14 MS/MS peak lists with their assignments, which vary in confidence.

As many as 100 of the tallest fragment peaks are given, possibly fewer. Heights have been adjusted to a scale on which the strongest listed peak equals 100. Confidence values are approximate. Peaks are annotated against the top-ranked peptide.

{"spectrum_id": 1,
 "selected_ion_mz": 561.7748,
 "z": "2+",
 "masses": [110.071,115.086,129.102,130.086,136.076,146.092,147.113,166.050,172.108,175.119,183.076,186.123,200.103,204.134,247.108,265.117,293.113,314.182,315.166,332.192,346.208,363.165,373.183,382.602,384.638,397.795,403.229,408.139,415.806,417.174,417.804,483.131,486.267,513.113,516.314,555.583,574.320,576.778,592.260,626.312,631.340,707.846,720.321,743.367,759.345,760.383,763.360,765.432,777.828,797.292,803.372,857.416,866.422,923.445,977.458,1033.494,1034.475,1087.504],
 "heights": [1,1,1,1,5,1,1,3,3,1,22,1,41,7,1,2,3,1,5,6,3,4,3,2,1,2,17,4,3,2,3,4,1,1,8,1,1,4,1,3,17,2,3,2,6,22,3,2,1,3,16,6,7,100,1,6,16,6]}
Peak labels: 136.076 is immonium Y | 172.108 is a2 | 175.119 is y1 | 183.076 is b2-NH3 | 200.103 is b2 | 265.117 is internal-YE-CO | 293.113 is internal-YE | 363.165 is b3 | 408.139 is internal-YED | 516.314 is y4 | 631.340 is y5 | 760.383 is y6 | 923.445 is y7 | 977.458 is y8-NH3
Peptide call: QAYEDVLER (moderate) / AQYEDVLER (very low)
These differ by one swap of neighbours.

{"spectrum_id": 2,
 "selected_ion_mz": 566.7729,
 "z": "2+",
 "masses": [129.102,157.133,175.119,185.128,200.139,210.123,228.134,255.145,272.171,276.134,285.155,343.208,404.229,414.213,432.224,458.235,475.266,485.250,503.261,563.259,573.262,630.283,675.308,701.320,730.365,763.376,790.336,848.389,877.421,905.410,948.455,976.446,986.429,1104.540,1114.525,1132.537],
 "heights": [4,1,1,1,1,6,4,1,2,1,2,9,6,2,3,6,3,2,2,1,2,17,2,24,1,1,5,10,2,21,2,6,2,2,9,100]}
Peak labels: 175.119 is y1 | 255.145 is y2-NH3 | 272.171 is y2 | 343.208 is y3 | 458.235 is y4 | 675.308 is b7 | 701.320 is y6-NH3 | 790.336 is b8 | 1132.537 is prec
Peptide call: AGNATYPS[Formyl]APR (low) / MASSRC[Carbamidomethyl]PAPR (very low)
More than one sequence is compatible with the scan.

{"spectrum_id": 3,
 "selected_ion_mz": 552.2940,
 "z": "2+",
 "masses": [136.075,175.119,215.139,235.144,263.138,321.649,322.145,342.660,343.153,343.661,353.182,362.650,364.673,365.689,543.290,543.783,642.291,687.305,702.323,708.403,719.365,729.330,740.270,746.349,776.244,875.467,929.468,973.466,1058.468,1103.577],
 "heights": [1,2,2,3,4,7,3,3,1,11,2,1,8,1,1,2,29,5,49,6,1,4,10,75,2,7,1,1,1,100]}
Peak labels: 175.119 is y1 | 543.290 is prec-H2O 2+ | 543.783 is prec-NH3 2+ | 719.365 is y6 | 875.467 is y7 | 929.468 is b8 | 973.466 is y8-NH3 | 1103.577 is prec
Peptide call: IDRTESLNR (moderate)

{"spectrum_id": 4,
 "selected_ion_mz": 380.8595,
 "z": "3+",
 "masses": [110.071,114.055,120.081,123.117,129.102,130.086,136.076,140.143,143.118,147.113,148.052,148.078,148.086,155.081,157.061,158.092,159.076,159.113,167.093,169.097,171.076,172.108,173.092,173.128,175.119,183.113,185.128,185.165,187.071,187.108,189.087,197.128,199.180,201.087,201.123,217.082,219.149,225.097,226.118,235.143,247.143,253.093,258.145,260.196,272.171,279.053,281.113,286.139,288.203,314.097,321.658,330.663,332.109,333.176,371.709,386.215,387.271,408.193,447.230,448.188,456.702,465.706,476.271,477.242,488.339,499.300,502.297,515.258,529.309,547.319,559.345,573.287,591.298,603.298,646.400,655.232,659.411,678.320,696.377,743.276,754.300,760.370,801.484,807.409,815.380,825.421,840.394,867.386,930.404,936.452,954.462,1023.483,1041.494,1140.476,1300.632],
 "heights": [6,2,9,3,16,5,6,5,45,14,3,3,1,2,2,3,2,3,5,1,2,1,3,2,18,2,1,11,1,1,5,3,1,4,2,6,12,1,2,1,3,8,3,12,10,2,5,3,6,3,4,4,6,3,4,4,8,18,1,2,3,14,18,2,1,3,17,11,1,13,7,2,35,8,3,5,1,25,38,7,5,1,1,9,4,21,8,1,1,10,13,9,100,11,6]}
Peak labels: 110.071 is immonium H | 158.092 is y1-NH3 | 159.113 is a2 | 169.097 is b2-H2O | 175.119 is y1 | 187.108 is b2 | 288.203 is y2 | 387.271 is y3 | 502.297 is y4 | 696.377 is y5 | 754.300 is b6 | 807.409 is y6-H2O | 825.421 is y6 | 936.452 is y7-H2O | 954.462 is y7 | 1023.483 is y8-H2O | 1041.494 is y8
Peptide call: VSEEH[Carbamidomethyl]DVLR (moderate)

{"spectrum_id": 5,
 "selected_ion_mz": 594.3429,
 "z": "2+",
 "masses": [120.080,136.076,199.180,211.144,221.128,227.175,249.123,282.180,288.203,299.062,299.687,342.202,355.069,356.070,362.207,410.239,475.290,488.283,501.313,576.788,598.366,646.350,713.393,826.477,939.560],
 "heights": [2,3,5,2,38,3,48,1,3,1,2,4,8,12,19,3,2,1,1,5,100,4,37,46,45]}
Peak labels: -
Peptide call: not identified

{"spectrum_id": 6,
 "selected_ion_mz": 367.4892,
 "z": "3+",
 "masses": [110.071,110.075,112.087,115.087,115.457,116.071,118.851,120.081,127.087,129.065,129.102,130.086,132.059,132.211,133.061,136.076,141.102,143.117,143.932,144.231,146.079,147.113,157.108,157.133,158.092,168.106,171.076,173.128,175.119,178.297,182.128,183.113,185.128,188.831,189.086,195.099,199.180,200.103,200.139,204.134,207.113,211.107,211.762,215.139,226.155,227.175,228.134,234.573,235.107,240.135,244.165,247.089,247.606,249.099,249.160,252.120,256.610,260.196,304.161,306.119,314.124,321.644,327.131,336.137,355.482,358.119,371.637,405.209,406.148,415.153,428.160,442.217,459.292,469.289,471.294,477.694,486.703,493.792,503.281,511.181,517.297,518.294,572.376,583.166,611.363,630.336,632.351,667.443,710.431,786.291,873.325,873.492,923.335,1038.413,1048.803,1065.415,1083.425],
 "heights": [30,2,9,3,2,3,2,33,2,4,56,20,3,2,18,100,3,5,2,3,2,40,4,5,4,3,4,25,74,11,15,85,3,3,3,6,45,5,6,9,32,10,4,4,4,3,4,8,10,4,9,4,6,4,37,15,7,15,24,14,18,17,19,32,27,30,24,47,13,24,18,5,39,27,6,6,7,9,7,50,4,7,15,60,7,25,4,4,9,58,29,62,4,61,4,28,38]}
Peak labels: 112.087 is immonium R-NH3 | 157.108 is y1-H2O | 158.092 is y1-NH3 | 175.119 is y1 | 200.139 is a2 | 211.107 is b2-NH3 | 228.134 is b2 | 304.161 is y2 | 327.131 is y5-H2O 2+ | 336.137 is y5 2+ | 405.209 is y3 | 428.160 is y7-H2O 2+ | 477.694 is y8-H2O 2+ | 486.703 is y8 2+ | 518.294 is y4 | 583.166 is b5 | 786.291 is y6 | 873.325 is y7
Peptide call: QVSDDLTER with a calcium ion in place of two protons (+37.947 Da) (unlocalised) (high)

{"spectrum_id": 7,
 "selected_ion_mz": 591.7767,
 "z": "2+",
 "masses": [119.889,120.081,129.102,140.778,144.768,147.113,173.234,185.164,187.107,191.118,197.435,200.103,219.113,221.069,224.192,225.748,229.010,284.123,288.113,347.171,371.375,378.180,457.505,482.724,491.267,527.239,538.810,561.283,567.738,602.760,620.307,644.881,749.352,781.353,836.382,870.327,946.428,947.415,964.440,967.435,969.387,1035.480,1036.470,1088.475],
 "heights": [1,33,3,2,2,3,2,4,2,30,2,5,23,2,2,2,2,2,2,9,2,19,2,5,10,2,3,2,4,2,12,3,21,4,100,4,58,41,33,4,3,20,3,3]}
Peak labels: 120.081 is immonium F | 129.102 is y1-H2O | 147.113 is y1 | 191.118 is a2 | 200.103 is internal-AQ | 219.113 is b2 | 347.171 is b3 | 378.180 is y3 | 482.724 is y8 2+ | 491.267 is y4 | 620.307 is y5 | 749.352 is y6 | 836.382 is y7 | 946.428 is y8-H2O | 947.415 is y8-NH3 | 964.440 is y8 | 1035.480 is y9
Peptide call: FAQSEELC[Carbamidomethyl]AK (very high)

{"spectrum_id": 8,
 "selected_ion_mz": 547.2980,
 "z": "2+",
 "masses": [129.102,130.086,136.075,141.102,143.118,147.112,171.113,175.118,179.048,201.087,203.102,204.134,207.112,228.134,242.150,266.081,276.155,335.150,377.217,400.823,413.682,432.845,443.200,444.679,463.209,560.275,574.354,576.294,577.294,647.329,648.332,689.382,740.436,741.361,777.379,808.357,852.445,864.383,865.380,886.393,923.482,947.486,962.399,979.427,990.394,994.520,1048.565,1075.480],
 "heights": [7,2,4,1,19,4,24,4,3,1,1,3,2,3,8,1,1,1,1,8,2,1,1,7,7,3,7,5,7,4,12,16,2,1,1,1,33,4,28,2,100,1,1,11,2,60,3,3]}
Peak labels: 129.102 is y1-H2O | 130.086 is y1-NH3 | 136.075 is immonium Y | 143.118 is a2 | 147.112 is y1 | 171.113 is b2 | 242.150 is b3 | 276.155 is y2 | 574.354 is y4 | 577.294 is internal-YDK[Carbamidomethyl]L | 689.382 is y5 | 852.445 is y6 | 923.482 is y7 | 947.486 is b8 | 994.520 is y8
Peptide call: VAAYDK[Carbamidomethyl]LEK (moderate)

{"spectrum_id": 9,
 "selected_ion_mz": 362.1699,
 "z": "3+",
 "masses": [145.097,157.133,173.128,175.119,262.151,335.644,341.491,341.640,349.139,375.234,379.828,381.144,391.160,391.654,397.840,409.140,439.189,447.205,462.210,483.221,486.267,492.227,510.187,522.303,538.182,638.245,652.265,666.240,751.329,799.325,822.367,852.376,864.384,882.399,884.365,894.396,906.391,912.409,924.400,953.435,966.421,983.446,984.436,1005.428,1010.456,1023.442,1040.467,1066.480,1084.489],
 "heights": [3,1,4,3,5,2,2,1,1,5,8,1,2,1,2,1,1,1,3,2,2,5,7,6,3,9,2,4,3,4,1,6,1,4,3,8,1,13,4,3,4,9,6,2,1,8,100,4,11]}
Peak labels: 145.097 is a2 | 175.119 is y1 | 262.151 is y2 | 335.644 is y5 2+ | 375.234 is y3 | 391.160 is y6-H2O 2+ | 391.654 is y6-NH3 2+ | 409.140 is internal-E[Cation:Ca]QL | 483.221 is y8-H2O 2+ | 486.267 is y4-NH3 | 492.227 is y8 2+ | 538.182 is internal-LEE[Cation:Ca]Q | 799.325 is y6 | 894.396 is y7-H2O | 912.409 is y7 | 966.421 is y8-NH3 | 983.446 is y8 | 1084.489 is prec
Peptide call: TALEEQLSR, carrying a calcium ion in place of two protons (+37.947 Da) at an undetermined site (high)

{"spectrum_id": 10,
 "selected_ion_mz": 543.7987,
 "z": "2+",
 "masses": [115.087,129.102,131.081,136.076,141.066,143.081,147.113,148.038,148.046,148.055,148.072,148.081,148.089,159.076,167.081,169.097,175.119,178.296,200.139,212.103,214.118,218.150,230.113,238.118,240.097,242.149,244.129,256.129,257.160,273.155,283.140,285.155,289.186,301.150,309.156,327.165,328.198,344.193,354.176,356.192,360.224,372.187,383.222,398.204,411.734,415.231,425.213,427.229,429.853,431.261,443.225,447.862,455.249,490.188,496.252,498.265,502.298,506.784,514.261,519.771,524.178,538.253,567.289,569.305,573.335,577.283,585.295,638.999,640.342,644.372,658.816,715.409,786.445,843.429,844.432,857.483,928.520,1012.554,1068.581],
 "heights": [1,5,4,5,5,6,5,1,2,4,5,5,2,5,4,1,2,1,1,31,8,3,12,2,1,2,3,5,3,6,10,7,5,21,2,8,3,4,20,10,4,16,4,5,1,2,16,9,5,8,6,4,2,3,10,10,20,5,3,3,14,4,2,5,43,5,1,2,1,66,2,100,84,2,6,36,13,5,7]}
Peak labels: 115.087 is a2 | 131.081 is internal-AS-CO | 141.066 is internal-AS-H2O | 143.081 is b2 | 159.076 is internal-AS | 212.103 is b3-H2O | 230.113 is b3 | 273.155 is a4 | 283.140 is b4-H2O | 301.150 is b4 | 344.193 is a5 | 354.176 is b5-H2O | 372.187 is b5 | 715.409 is y6 | 786.445 is y7 | 857.483 is y8
Peptide call: AASAAQRELVA (low)

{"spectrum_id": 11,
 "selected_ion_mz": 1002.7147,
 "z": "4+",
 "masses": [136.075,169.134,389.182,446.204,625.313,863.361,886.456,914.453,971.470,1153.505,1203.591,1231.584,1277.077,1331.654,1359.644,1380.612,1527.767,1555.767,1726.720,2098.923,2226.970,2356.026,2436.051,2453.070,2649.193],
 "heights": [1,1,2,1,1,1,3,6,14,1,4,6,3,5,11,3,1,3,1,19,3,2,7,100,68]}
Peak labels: -
Peptide call: unidentified

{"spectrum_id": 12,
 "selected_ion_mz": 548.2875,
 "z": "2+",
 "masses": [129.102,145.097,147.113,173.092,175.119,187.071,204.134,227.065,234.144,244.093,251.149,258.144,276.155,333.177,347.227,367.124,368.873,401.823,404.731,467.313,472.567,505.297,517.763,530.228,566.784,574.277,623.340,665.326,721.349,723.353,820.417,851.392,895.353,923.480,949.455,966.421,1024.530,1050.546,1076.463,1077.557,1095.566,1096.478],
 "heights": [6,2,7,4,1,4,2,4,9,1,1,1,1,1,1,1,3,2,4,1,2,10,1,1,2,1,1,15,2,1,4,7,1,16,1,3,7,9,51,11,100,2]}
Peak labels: 129.102 is y1-H2O | 145.097 is a2 | 147.113 is y1 | 173.092 is b2 | 258.144 is y2-H2O | 276.155 is y2 | 404.731 is y6 2+ | 574.277 is b5 | 623.340 is y5 | 721.349 is b6 | 820.417 is b7 | 923.480 is y7 | 949.455 is b8 | 1024.530 is y8 | 1095.566 is prec
Peptide call: ATDK[Carbamidomethyl]TFVEK (moderate)

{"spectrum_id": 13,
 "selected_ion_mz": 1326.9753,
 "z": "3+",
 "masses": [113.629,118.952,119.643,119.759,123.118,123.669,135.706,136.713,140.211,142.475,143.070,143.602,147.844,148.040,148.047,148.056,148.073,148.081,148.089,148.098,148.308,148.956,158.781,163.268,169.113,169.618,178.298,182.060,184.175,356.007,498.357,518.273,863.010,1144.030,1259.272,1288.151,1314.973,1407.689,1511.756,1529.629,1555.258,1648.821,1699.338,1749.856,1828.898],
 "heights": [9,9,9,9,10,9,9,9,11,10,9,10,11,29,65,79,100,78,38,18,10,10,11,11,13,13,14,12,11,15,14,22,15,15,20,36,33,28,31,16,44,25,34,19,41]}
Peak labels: -
Peptide call: unidentified

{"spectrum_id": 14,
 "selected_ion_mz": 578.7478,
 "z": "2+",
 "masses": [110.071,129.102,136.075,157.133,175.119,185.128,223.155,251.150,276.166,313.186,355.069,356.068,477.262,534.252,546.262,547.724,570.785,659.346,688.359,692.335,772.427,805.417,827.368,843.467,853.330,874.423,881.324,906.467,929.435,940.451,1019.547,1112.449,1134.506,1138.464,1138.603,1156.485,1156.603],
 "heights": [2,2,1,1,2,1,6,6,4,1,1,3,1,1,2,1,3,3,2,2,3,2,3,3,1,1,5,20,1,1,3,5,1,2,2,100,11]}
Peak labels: 157.133 is a2 | 175.119 is y1 | 185.128 is b2 | 276.166 is y2 | 534.252 is y4 | 853.330 is a7 | 881.324 is b7 | 1156.485 is prec
Peptide call: IAWDDEETR with a sodium ion in place of a proton (+21.982 Da) (unlocalised) (low)

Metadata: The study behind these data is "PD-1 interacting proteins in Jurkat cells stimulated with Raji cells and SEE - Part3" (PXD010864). The sample is from Homo sapiens. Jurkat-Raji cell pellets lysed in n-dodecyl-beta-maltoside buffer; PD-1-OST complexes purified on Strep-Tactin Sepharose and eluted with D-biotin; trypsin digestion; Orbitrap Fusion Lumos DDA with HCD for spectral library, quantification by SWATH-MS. Proteins were digested with trypsin. Spectra from Orbitrap Fusion Lumos. Where isotope peaks gave a fragment's charge, it was converted to its singly charged m/z.